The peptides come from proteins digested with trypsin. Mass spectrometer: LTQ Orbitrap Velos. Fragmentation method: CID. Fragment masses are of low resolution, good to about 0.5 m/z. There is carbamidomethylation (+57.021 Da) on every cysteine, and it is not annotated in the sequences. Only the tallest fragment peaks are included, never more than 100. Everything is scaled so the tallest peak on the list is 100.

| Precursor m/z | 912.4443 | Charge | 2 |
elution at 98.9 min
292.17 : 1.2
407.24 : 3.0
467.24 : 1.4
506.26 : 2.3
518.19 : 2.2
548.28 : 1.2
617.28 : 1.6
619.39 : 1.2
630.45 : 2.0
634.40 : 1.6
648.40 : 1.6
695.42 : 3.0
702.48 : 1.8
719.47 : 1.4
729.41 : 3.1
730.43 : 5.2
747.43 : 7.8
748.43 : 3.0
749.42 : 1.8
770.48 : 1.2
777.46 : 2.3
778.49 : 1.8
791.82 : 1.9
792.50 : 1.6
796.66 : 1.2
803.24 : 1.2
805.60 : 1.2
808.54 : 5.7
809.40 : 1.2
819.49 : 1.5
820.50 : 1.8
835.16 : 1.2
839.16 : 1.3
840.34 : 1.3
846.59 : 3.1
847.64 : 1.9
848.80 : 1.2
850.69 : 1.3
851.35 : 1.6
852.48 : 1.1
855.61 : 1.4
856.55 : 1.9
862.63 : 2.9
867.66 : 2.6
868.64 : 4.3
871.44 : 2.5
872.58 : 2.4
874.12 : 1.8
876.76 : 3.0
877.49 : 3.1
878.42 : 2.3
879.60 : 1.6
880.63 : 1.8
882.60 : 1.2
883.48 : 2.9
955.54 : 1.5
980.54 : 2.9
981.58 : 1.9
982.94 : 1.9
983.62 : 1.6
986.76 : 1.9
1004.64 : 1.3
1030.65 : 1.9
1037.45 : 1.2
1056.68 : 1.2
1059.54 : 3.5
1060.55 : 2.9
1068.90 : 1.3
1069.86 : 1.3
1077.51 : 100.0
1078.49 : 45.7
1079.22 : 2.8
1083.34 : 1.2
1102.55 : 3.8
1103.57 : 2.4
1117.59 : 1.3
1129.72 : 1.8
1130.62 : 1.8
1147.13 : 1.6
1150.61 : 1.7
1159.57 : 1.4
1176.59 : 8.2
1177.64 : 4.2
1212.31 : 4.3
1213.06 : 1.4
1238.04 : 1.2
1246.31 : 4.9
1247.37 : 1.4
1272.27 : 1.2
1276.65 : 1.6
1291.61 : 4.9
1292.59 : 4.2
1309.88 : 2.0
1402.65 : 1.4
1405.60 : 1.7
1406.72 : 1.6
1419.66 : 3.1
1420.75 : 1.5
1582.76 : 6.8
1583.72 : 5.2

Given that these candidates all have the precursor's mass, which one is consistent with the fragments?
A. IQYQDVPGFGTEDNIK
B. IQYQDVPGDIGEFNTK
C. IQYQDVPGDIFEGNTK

Answer: C

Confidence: very high
Peak identities: 695.42: y6; 729.41: b6-H2O; 730.43: b6-NH3; 747.43: b6; 748.43: b6 iso1; 808.54: y7; 809.40: y7 iso1; 883.48: b8-H2O; 980.54: y9; 981.58: y9 iso1; 1059.54: y10-H2O; 1077.51: y10; 1078.49: y10 iso1; 1176.59: y11; 1177.64: y11 iso1; 1291.61: y12; 1292.59: y12 iso1; 1419.66: y13; 1420.75: y13 iso1; 1582.76: y14; 1583.72: y14 iso1